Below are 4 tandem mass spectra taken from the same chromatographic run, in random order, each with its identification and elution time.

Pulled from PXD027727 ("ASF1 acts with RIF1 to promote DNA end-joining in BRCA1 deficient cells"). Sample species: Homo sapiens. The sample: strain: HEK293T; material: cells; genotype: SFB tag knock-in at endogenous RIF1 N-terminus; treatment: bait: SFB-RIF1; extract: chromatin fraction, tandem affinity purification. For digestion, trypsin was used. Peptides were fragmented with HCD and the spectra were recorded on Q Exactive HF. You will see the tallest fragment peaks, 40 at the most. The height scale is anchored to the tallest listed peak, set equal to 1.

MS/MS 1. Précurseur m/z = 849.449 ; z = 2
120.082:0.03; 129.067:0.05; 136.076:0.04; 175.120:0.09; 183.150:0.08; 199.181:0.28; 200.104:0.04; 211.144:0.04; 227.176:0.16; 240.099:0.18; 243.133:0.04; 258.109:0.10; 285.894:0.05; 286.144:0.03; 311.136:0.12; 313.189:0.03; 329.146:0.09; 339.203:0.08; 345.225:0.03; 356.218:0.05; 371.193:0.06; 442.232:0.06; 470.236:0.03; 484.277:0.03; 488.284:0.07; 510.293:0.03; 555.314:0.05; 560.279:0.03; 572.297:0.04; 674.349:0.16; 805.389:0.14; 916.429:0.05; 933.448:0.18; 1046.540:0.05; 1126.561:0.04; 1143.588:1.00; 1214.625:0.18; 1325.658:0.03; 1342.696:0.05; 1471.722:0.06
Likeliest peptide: LIEQAPIQMGEE[Methyl]AVR
ID confidence: highly likely
Peak identities: 175.120: y1, 183.150: PI-CO internal, 199.181: a2, 200.104: QA internal, 211.144: PI internal, 227.176: b2, 240.099: EQ-H2O internal, 243.133: IE internal, 258.109: EQ internal, 311.136: EQA-H2O internal, 329.146: EQA internal, 339.203: PIQ internal, 345.225: y3, 356.218: b3, 371.193: IEQ internal, 442.232: IEQA internal, 484.277: b4, 488.284: y4, 555.314: b5, 572.297: y10++, 674.349: y6, 805.389: y7, 916.429: y8-NH3, 933.448: y8, 1046.540: y9, 1126.561: y10-NH3, 1143.588: y10, 1214.625: y11, 1325.658: y12-NH3, 1471.722: y13
tR = 62.1 min

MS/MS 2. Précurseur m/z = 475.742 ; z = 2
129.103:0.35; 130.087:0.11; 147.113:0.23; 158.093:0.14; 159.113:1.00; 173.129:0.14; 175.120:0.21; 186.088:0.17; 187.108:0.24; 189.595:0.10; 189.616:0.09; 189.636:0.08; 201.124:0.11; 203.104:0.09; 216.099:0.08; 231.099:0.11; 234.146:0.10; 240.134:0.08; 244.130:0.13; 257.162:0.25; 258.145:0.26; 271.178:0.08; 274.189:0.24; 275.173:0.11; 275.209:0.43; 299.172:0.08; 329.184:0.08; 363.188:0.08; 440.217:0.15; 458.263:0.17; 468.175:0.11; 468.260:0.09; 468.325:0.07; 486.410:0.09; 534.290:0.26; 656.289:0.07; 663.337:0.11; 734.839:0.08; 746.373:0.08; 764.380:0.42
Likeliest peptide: SVTESGN[Deamidated]KK
ID confidence: almost certain
Peak identities: 129.103: y1-H2O, 130.087: y1-NH3, 147.113: y1, 159.113: a2, 173.129: VT-CO internal, 187.108: b2, 201.124: VT internal, 203.104: TE-CO internal, 231.099: TE internal, 244.130: N[Deamidated]K internal, 275.209: y2, 534.290: y5, 663.337: y6, 746.373: y7-H2O, 764.380: y7
tR = 9.7 min

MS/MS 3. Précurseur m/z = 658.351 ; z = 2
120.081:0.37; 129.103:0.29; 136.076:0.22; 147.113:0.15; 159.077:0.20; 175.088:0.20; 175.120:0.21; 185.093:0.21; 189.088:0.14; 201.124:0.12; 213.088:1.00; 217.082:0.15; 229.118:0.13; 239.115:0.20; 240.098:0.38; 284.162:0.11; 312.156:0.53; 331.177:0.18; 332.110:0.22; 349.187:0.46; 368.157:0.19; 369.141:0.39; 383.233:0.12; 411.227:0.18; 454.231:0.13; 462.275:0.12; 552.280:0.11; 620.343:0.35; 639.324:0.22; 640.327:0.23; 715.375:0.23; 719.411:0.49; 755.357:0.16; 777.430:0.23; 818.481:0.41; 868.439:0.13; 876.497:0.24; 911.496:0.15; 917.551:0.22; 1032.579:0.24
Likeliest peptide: DAPDVVVSAIW[Oxidation]K
ID confidence: highly likely
Peak identities: 129.103: y1-H2O, 147.113: y1, 159.077: a2, 312.156: PDV internal, 331.177: y2-H2O, 349.187: y2, 411.227: PDVV internal, 462.275: y3, 620.343: y5, 719.411: y6, 818.481: y7, 917.551: y8, 1032.579: y9
tR = 72.2 min

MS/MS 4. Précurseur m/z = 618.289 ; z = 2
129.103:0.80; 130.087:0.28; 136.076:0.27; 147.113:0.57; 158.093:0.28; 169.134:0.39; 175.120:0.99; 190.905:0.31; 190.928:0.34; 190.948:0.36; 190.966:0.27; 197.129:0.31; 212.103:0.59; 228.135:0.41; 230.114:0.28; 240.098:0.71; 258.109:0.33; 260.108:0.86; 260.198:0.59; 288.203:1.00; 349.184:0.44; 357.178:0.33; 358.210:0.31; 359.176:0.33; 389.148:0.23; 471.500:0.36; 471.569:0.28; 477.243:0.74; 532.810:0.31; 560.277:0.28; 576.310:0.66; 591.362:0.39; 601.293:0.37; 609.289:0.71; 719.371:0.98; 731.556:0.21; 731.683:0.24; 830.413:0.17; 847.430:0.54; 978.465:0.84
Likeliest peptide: QEMQE[Methyl]VQSSR
ID confidence: highly likely
Peak identities: 158.093: y1-NH3, 175.120: y1, 228.135: VQ internal, 230.114: a2, 240.098: b2-H2O, 258.109: b2, 260.108: MQ internal, 349.184: y3, 389.148: b3, 477.243: y4, 576.310: y5, 609.289: parent-H2O++, 719.371: y6, 847.430: y7, 978.465: y8
tR = 26.0 min